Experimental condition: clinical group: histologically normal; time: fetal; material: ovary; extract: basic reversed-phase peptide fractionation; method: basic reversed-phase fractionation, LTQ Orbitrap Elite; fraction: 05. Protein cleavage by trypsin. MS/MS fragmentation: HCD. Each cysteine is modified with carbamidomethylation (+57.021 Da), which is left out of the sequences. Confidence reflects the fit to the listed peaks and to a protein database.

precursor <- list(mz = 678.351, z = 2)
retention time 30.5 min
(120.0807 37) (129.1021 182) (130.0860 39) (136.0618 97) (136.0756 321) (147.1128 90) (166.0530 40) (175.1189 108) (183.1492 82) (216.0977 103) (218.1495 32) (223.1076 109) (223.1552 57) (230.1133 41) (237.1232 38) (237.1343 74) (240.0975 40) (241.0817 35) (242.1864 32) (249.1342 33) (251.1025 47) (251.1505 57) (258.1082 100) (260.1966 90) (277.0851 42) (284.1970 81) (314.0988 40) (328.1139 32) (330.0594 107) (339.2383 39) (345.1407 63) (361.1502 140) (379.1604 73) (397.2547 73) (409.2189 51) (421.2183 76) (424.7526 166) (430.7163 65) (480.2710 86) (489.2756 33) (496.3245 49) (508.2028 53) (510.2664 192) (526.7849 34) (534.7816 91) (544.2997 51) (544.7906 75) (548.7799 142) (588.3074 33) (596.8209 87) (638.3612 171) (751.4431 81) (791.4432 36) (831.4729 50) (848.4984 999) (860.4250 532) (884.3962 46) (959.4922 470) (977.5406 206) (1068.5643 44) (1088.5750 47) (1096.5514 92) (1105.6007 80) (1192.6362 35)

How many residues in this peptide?
Its length is 11 residues.

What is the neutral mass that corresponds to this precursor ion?
1354.687 Da, the result of (m/z minus 1.00728) times 2.

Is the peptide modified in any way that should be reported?
None.

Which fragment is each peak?
848.50 y7, 136.08 imm(Y), 977.54 y8, 510.27 y4, 638.36 y5, 424.75 y7++, 361.15 b3-H2O, 223.11 a2, 175.12 y1, 216.10 int. SQ, 258.11 int. QE, 596.82 y10++, 480.27 y8-H2O++, 751.44 y6, 1105.60 y9, 544.79 y9-NH3++, 379.16 b3, 345.14 int. SQE, 508.20 b4, 409.22 y3, 544.30 y9-H2O++, 831.47 y7-NH3, 251.10 b2, 1088.58 y9-NH3, 230.11 int. QE-CO, 240.10 int. QE-H2O, 339.24 int. PIK, 120.08 imm(F), 1192.64 y10, 588.31 y10-NH3++, 489.28 y8++, 242.19 int. IK

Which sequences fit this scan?
  YSQEPIKTFSR	0.99

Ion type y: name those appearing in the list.
y1, y3, y4, y5, y6, y7, y8, y9 and y10.

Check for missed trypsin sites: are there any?
1 skipped, after K7.

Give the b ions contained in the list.
b2, b3 and b4.